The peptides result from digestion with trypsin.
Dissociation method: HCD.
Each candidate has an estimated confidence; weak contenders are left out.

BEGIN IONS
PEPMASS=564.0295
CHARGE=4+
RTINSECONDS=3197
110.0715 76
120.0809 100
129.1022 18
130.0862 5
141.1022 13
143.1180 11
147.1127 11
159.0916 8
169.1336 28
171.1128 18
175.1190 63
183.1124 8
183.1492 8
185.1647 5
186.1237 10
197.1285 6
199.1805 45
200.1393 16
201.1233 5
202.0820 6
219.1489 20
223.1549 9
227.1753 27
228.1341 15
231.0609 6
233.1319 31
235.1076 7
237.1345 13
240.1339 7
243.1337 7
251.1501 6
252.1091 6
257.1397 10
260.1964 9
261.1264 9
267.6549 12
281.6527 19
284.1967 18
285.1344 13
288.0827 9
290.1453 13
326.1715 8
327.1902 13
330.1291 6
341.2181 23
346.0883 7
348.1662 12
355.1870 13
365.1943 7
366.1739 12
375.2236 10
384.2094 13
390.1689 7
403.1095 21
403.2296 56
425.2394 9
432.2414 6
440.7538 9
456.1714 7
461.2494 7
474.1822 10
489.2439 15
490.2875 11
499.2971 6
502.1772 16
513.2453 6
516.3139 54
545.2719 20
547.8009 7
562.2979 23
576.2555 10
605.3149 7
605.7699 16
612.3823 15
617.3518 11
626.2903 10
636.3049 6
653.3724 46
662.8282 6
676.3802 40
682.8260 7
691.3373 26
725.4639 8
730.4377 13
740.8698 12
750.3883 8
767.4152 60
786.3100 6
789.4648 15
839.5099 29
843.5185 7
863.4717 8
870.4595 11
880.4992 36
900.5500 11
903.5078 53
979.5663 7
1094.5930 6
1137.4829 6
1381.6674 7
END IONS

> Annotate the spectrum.
175.1190 [y1]; 290.1453 [y2]; 403.2296 [y3]; 516.3139 [y4]; 653.3724 [y5]; 327.1902 [y5^2+]; 767.4152 [y6]; 384.2094 [y6^2+]; 880.4992 [y7]; 440.7538 [y7^2+]; 979.5663 [y8]; 490.2875 [y8^2+]; 1094.5930 [y9]; 547.8009 [y9^2+]; 605.3149 [y10^2+]; 662.8282 [y11^2+]; 1381.6674 [y12]; 691.3373 [y12^2+]; 740.8698 [y13^2+]; 261.1264 [b2]; 390.1689 [b3]; 626.2903 [b5]; 750.3883 [y6-NH3]; 863.4717 [y7-NH3]; 432.2414 [y7-NH3^2+]; 682.8260 [y12-NH3^2+]; 197.1285 [b2-CH4SO]; 326.1715 [b3-CH4SO]; 425.2394 [b4-CH4SO]; 562.2979 [b5-CH4SO]; 233.1319 [a2]; 199.1805 [internal IL-CO]; 200.1393 [internal LN-CO]; 223.1549 [internal HI-CO]; 227.1753 [internal IL]; 228.1341 [internal LN]; 231.0609 [internal DD]; 237.1345 [internal VH]; 243.1337 [internal LE]; 251.1501 [internal HI]; 252.1091 [internal NH]; 257.1397 [internal HF-CO]; 285.1344 [internal HF]; 288.0827 [internal GDD]; 330.1291 [internal DDV]; 346.0883 [internal DDD]; 348.1662 [internal EVH-H2O]; 365.1943 [internal LNH]; 366.1739 [internal EVH]; 403.1095 [internal GDDD]; 513.2453 [internal EVHF]; 110.0715 [imm H]; 120.0809 [imm F]

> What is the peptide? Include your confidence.
M[+15.9949]LEVHFVGDDDVLNHILDR - almost certain

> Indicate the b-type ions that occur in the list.
b2, b3 and b5.

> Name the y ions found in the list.
y1, y2, y3, y4, y5, y6, y7, y8, y9, y10, y11, y12 and y13.

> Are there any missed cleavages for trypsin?
Missed sites: 0.